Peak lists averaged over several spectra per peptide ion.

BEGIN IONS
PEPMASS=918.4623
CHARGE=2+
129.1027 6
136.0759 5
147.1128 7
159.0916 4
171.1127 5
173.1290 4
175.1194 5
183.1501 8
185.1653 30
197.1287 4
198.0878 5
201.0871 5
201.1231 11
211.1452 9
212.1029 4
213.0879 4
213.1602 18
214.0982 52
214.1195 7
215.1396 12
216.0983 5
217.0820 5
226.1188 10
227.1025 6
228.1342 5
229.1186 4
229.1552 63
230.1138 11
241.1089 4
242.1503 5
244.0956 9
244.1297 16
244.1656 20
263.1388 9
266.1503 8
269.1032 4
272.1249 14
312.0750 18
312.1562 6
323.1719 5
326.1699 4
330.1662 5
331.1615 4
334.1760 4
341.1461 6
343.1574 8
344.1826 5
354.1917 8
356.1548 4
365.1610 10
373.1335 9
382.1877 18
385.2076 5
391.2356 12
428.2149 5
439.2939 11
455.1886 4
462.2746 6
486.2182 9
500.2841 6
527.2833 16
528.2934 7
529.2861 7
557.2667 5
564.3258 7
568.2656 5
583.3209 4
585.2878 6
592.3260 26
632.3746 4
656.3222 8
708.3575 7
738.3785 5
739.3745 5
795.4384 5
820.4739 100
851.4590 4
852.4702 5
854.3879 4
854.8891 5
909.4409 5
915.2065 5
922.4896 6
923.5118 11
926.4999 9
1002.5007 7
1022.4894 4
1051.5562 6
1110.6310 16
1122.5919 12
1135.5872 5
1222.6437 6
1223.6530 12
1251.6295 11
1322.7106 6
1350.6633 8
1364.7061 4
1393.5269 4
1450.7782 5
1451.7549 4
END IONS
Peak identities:
147.11  y1+
244.17  y2+
391.24  y3+
462.27  y4+
632.37  y6+
795.44  y7+
1051.56  y9+
1122.59  y10+
1251.63  y11+
1364.71  y12+
1451.75  y13+
585.29  b6+
129.10  y1-H2O+
242.15  a3+
136.08  immonium Y
Best candidate: (+42.01)-AVGDSLEAQQYGIAFPK (0.90)
Modifications: acetylation on the N-terminus | Formula: C83H126N20O27 | Monoisotopic mass: 1834.9101 Da | Protein's organism: Escherichia coli | Order not fixed by the main ion series: A1-D4, G12-I13

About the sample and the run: Sample organism: Escherichia coli. The peptide ions were fragmented by HCD.